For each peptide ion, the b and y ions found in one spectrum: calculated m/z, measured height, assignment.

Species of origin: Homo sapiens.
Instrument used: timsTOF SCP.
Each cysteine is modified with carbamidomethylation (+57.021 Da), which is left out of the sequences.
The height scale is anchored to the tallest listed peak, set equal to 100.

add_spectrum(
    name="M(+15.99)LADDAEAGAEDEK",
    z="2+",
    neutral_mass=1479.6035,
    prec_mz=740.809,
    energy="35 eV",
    peaks=[(261.127,54,"b2"),(276.155,70,"y2"),(332.164,100,"b3"),(391.182,40,"y3"),(591.262,39,"y5"),(633.255,38,"b6"),(648.284,15,"y6"),(719.321,36,"y7"),(762.297,34,"b7"),(848.363,51,"y8"),(1034.427,39,"y10"),(1149.454,34,"y11"),(1205.463,15,"b12"),(1220.491,25,"y12")]
)

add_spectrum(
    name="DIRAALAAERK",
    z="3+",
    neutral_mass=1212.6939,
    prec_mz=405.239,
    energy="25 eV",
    peaks=[(432.257,100,"y3"),(456.257,87,"b4"),(503.294,100,"y4"),(527.294,91,"b5"),(574.331,58,"y5"),(640.378,65,"b6"),(687.415,45,"y6"),(711.415,43,"b7")]
)

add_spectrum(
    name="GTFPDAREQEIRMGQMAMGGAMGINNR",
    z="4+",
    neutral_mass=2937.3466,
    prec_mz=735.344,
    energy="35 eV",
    peaks=[(289.162,22,"y2"),(306.145,16,"b3"),(352.679,33,"y6++"),(403.198,16,"b4"),(403.205,72,"y3"),(445.219,22,"y9++"),(501.736,11,"b9++"),(510.739,34,"y10++"),(516.289,17,"y4"),(573.310,100,"y5"),(700.849,28,"b12++"),(704.318,17,"y14++"),(704.351,41,"y6"),(745.363,14,"b7"),(775.388,16,"y7"),(832.409,18,"y8"),(858.910,34,"b15++"),(874.405,2,"b8"),(889.431,45,"y9"),(924.430,36,"b16++"),(959.949,29,"b17++"),(1020.471,14,"y10"),(1025.469,23,"b18++"),(1053.979,5,"b19++"),(1082.490,19,"b20++"),(1091.508,30,"y11"),(1118.009,18,"b21++"),(1183.529,2,"b22++")]
)

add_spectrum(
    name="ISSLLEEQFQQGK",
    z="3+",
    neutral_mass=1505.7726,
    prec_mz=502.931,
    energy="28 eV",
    peaks=[(332.193,83,"y3"),(401.239,68,"b4"),(460.251,89,"y4"),(497.235,100,"y8++"),(514.324,35,"b5"),(607.320,78,"y5"),(643.366,49,"b6"),(735.378,56,"y6"),(864.421,90,"y7"),(993.464,47,"y8")]
)

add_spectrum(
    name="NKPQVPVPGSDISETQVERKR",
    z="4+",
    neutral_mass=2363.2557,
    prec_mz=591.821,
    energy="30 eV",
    peaks=[(468.257,100,"b4"),(567.325,34,"b5"),(664.378,62,"b6"),(763.446,46,"b7"),(801.416,31,"y14++")]
)

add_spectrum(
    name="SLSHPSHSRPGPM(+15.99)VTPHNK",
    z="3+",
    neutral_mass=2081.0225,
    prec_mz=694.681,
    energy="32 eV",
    peaks=[(261.156,42,"y2"),(425.214,84,"b4"),(470.239,91,"y8++"),(495.249,61,"b9++"),(495.267,41,"y4"),(522.267,57,"b5"),(547.277,93,"y10++"),(620.813,54,"b12++"),(694.330,30,"b13++"),(737.373,87,"y13++"),(743.865,38,"b14++"),(780.889,100,"y14++"),(794.388,49,"b15++"),(829.415,61,"y15++"),(911.444,60,"b17++"),(1093.546,52,"y10")]
)

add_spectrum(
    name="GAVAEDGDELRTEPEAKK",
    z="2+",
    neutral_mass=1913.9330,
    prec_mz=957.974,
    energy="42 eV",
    peaks=[(346.245,100,"y3"),(428.214,74,"b5"),(572.340,51,"y5"),(715.289,75,"b8"),(802.430,65,"y7"),(844.332,86,"b9"),(958.532,50,"y8")]
)